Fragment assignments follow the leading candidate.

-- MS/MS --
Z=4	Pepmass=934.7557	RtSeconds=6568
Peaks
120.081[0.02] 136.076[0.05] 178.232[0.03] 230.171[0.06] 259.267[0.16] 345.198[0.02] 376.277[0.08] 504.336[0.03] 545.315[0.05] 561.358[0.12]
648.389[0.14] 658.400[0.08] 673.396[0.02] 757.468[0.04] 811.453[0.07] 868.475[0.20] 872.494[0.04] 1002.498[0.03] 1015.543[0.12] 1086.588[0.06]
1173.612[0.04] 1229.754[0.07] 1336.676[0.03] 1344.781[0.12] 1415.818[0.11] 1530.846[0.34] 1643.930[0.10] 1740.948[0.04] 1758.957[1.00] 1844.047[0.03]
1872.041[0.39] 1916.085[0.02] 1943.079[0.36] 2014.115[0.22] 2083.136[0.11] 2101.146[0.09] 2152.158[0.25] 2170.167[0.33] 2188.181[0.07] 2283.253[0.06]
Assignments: 376.277 y1 +K[TMT6plex] | 504.336 y2 +Q | 561.358 y3 +G | 648.389 y4 +S | 811.453 y5 +Y | 868.475 y6 +G | 1015.543 y7 +F | 1086.588 y8 +A | 1173.612 y9 +S | 1336.676 y10 +Y | 345.198 b1 +[TMT6plex]-D | 545.315 b3 +TV | 658.400 b4 +L | 757.468 b5 +V | 872.494 b6 +D | 1229.754 b7 +K[TMT6plex] | 1344.781 b8 +D | 1415.818 b9 +A | 1530.846 b10 +D | 1643.930 b11 +L | 1758.957 b12 +D | 1872.041 b13 +L | 1943.079 b14 +A | 2014.115 b15 +A | 2101.146 b16 +S | 2188.181 b17 +S | 1740.948 b12-18 | 2083.136 b16-18 | 2170.167 b17-18 | 2283.253 b18-18 | 1844.047 a13 | 120.081 F immonium | 136.076 Y immonium | 230.171 whole tag
Shortlist:
* [TMT6plex]-DTVLVDK[TMT6plex]DADLDLAASSIVYSAFGYSGQK[TMT6plex], 99%
Molecular formula: C159[13C]12H270N35[15N]3O54
Monoisotopic mass: 3734.9863 Da
Intensity explained: 90%
Bonds covered: 26 of 28
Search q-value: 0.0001
Protein: 1-pyrroline-5-carboxylate dehydrogenase (rocA, P39634)
Organism: Bacillus subtilis
Measured neutral mass: 3734.994 Da

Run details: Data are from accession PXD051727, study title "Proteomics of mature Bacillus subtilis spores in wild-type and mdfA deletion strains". The sample under study is from Bacillus subtilis PY79. Digest: trypsin. Recorded on Orbitrap Fusion.